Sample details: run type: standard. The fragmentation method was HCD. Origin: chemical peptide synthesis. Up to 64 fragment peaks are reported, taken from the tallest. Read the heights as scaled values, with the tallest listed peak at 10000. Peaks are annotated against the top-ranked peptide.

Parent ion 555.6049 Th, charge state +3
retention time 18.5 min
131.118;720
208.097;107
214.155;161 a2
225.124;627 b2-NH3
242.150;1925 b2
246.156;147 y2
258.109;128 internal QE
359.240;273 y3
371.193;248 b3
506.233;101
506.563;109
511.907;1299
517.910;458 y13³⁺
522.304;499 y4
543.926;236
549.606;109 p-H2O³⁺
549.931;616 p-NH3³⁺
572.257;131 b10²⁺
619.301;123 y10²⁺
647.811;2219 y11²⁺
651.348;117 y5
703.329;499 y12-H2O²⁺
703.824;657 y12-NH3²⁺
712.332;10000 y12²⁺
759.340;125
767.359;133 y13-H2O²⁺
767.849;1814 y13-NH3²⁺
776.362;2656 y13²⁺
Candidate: IQEGSRDNNEYIAR 0.99
Calculated mass: 1663.7914 Da
Error: +0.9 ppm
Intensity explained: 90%
Backbone bonds with an ion: 8 of 13
Observed mass: 1663.793 Da
Order not fixed by the main ion series: S5-N9, A13-R14